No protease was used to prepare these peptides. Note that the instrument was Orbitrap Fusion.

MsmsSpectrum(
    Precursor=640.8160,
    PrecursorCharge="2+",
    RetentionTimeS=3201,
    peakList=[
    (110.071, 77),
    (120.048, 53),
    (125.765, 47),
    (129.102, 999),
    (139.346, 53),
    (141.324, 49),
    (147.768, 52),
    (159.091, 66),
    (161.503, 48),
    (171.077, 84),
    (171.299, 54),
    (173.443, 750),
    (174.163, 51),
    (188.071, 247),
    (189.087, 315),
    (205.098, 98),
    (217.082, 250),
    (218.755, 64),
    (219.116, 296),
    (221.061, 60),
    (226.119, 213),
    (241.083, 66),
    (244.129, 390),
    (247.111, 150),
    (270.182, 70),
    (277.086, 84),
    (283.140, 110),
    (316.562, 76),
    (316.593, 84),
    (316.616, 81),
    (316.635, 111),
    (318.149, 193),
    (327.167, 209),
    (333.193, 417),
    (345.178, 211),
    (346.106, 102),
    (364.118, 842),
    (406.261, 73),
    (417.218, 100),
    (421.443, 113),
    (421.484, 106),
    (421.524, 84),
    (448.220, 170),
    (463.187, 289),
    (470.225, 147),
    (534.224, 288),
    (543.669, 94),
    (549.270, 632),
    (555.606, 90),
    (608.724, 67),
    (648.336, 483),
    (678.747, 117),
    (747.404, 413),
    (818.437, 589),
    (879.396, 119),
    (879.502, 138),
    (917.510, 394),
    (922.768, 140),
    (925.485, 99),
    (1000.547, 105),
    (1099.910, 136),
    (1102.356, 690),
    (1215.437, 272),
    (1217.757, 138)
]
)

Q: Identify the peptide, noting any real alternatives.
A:
- SEM(ox)VAVVTDKW [very strong]

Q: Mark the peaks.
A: 159.091 (W immonium), 189.087 (a2), 205.098 (y1), 217.082 (b2), 219.116 (internal-M(ox)V-28), 244.129 (internal-DK), 247.111 (internal-M(ox)V), 270.182 (internal-VAV), 277.086 (internal-EM(ox)), 318.149 (internal-M(ox)VA), 327.167 (internal-TDK-18), 333.193 (y2), 345.178 (internal-TDK), 346.106 (b3-18), 364.118 (b3), 417.218 (internal-M(ox)VAV), 448.220 (y3), 463.187 (b4), 470.225 (b5-64), 534.224 (b5), 549.270 (y4), 648.336 (y5), 747.404 (y6), 818.437 (y7), 917.510 (y8), 1000.547 (y9-64)

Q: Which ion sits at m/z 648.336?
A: m/z 648.336 is identified as y5, representing the last 5 residues (VTDKW), charge 1+.

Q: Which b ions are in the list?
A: b2, b3, b4 and b5.

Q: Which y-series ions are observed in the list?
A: y1, y2, y3, y4, y5, y6, y7 and y8.